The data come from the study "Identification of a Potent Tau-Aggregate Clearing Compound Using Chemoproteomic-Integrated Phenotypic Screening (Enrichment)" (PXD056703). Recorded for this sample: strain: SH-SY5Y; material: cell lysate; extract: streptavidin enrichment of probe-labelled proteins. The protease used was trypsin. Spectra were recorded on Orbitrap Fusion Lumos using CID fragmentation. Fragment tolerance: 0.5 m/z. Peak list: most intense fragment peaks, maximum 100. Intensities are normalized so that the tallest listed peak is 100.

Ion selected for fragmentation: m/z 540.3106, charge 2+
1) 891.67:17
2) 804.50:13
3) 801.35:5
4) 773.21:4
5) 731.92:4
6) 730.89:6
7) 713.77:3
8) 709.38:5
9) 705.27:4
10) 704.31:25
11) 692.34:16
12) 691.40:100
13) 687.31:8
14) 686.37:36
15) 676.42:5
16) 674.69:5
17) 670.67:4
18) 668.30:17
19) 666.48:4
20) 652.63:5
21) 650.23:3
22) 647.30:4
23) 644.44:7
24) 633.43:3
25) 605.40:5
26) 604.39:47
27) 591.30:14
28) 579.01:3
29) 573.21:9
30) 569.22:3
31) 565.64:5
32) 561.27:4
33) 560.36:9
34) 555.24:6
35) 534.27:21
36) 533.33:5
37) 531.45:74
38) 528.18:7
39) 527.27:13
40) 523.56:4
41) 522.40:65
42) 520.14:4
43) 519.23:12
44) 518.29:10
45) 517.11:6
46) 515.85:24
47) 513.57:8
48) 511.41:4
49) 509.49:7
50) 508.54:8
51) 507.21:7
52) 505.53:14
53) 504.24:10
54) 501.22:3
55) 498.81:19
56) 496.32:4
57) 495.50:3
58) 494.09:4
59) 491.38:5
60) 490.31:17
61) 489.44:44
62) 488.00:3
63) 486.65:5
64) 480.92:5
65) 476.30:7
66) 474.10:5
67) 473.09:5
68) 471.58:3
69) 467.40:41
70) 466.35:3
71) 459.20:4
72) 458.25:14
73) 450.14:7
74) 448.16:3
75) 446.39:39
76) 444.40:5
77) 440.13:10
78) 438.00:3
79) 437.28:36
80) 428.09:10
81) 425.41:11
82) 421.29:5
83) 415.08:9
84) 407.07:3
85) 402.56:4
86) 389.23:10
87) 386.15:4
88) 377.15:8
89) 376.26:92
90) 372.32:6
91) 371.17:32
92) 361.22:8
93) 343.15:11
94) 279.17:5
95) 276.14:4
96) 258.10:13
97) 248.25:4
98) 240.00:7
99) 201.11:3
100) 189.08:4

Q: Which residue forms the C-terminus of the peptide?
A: That is lysine (K).

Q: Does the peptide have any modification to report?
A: Yes, it bears a TMT 6/10/11-plex tag on K8.

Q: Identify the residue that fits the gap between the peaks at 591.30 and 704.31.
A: The gap is 113.01, which matches leucine or isoleucine (L/I), residue mass 113.08.

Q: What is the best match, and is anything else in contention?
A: TSSISDLK(tmt)
Estimated probability: 0.99

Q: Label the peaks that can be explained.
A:
376.26,y1
489.44,y2
604.39,y3
691.40,y4
804.50,y5
891.67,y6
446.39,y6^2
189.08,b2
276.14,b3
389.23,b4
476.30,b5
591.30,b6
704.31,b7
258.10,b3-H2O
371.17,b4-H2O
458.25,b5-H2O
573.21,b6-H2O
686.37,b7-H2O
361.22,a4
531.45,parent-H2O^2
372.32,b4-H2O isotope
377.15,y1 isotope
459.20,b5-H2O isotope
490.31,y2 isotope
605.40,y3 isotope
687.31,b7-H2O isotope
692.34,y4 isotope
705.27,b7 isotope

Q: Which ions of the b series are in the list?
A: b2, b3, b4, b5, b6 and b7.

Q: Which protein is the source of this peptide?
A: ALK tyrosine kinase receptor (ALK, Q9UM73), residues 1102 to 1109.

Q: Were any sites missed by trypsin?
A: Zero missed sites.